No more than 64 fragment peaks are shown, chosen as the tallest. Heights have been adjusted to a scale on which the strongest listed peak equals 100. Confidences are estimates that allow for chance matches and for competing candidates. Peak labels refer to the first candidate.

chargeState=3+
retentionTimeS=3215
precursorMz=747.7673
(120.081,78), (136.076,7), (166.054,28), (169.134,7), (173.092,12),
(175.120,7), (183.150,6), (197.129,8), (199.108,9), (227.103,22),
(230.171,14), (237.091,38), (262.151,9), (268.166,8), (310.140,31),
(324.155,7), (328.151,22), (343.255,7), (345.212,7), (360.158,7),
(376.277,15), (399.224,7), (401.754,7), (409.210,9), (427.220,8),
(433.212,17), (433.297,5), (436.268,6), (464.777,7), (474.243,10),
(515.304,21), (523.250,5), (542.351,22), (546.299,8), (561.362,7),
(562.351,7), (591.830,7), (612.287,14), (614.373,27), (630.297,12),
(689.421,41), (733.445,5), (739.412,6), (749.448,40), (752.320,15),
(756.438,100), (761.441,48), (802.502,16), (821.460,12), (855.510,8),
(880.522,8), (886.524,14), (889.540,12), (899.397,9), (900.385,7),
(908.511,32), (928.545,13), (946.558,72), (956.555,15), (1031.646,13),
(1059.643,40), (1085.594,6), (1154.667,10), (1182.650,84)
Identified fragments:
m/z 175.120: y1 +R
m/z 546.299: y5
m/z 756.438: y7 +PL
m/z 855.510: y8 +V
m/z 956.555: y9 +T
m/z 1085.594: y10 +E
m/z 1182.650: y11 +P
m/z 591.830: y11(2+)
m/z 343.255: b1 +(+229.16)-I
m/z 542.351: b3 +AQ
m/z 689.421: b4 +F
m/z 802.502: b5 +L
m/z 889.540: b6 +S
m/z 946.558: b7 +G
m/z 1059.643: b8 +I
m/z 739.412: y7-17
m/z 928.545: b7-18
m/z 1031.646: a8
m/z 169.134: internal VP-28
m/z 197.129: internal VP
m/z 199.108: internal PE-28
m/z 227.103: internal PE
m/z 268.166: internal GIP
m/z 310.140: internal PET-18
m/z 328.151: internal PET
m/z 427.220: internal PETV
m/z 120.081: F immonium
m/z 230.171: cleaved tag
Match: (+229.16)-IAQFLSGIPETVPLSAVNR
Confidence: near certain, 99%
PTMs: a TMT 6/10/11-plex tag on the N-terminus; Elemental formula: C99[13C]4H170N25[15N]O29; Monoisotopic mass: 2240.2732 Da; Precursor mass error: +3.1 ppm; Explained intensity: 58%; Order taken from the database: A2-Q3, P13-L14, S15-N18

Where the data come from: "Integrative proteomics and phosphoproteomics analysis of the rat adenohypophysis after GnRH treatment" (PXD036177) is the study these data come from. Sample from Rattus norvegicus. Sample conditions: material: adenohypophysis; multiplexed conditions: negative control and GnRH (gonadorelin) treated. The peptides result from digestion with trypsin. Note that the data were acquired on Q Exactive HF with HCD fragmentation.